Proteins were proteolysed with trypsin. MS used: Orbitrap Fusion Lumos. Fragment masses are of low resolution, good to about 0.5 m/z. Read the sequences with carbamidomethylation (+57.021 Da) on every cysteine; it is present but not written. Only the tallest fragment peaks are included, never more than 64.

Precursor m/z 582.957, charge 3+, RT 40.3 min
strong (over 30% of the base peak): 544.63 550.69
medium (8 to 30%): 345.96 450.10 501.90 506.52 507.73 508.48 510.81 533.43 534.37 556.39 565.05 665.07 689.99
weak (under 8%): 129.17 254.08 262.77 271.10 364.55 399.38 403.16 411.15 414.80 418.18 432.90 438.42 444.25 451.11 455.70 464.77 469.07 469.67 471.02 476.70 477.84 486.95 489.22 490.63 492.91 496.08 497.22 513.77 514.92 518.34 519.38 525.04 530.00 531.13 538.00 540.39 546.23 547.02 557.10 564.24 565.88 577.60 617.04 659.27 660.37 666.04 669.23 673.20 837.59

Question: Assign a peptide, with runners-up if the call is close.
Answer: NRPRPS[+79.9663]GNEGAIRDK 95%

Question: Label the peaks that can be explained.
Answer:
b2+ 271.10
b6-H3PO4++ 345.96
y3+ 418.18
b14-H3PO4+++ 501.90
b14+++ 534.37
b9++ 544.63
prec-H3PO4+++ 550.69
y6+ 659.27
b12++ 665.07
y13-H3PO4++ 689.99